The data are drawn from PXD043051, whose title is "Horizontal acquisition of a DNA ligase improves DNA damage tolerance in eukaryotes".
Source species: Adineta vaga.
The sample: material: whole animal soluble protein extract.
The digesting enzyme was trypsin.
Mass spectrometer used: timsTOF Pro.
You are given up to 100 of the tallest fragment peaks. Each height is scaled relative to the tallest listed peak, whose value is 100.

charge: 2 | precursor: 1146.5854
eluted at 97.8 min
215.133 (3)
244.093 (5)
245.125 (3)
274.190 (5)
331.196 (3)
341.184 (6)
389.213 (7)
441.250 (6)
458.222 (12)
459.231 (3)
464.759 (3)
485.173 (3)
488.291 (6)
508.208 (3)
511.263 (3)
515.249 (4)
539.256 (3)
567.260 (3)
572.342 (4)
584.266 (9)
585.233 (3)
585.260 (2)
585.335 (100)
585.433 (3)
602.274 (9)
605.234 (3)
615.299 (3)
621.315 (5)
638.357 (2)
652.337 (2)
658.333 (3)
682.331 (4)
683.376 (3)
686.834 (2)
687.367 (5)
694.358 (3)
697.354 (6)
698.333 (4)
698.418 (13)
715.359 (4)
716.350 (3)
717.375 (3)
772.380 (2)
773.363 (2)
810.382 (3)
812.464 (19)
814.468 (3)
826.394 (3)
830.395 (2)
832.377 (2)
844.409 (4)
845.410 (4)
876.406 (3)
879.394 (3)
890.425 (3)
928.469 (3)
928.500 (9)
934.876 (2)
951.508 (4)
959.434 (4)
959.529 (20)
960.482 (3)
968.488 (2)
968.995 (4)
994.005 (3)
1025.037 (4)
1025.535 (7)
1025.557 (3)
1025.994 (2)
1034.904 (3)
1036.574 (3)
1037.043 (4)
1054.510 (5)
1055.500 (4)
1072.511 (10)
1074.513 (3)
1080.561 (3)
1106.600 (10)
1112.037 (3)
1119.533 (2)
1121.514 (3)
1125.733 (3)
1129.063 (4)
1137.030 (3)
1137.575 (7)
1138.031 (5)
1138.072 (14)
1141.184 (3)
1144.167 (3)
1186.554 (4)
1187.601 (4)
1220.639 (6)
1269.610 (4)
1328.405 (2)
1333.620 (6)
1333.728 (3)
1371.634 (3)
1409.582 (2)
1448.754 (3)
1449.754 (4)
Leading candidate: DQLTGSLEDLNFFNLPVDVR
ID confidence: high
Next best: none close
Modifications: none
Formula: C102H158N26O34
Error: +5.6 ppm
Measured neutral mass: 2291.156 Da
Fragment annotation: 274.190 -> y2 +VR; 389.213 -> y3 +D; 488.291 -> y4 +V; 585.335 -> y5 +P; 698.418 -> y6 +L; 812.464 -> y7 +N; 959.529 -> y8 +F; 1106.600 -> y9 +F; 1220.639 -> y10 +N; 1333.728 -> y11 +L; 1448.754 -> y12 +D; 968.488 -> y17^2+; 1025.037 -> y18^2+ +L; 244.093 -> b2 +DQ; 458.222 -> b4 +LT; 515.249 -> b5 +G; 602.274 -> b6 +S; 715.359 -> b7 +L; 844.409 -> b8 +E; 959.434 -> b9 +D; 1072.511 -> b10 +L; 1186.554 -> b11 +N; 1333.620 -> b12 +F; 1080.561 -> y19-17^2+; 584.266 -> b6-18; 585.260 -> b6-17; 697.354 -> b7-18; 698.333 -> b7-17; 826.394 -> b8-18; 1054.510 -> b10-18; 1055.500 -> b10-17; 687.367 -> a7; 1137.575 -> parent-18^2+; 1138.072 -> parent-17^2+; 845.410 -> b8 isotope; 968.995 -> y17^2+ isotope; 1025.535 -> y18^2+ isotope; 1449.754 -> y12 isotope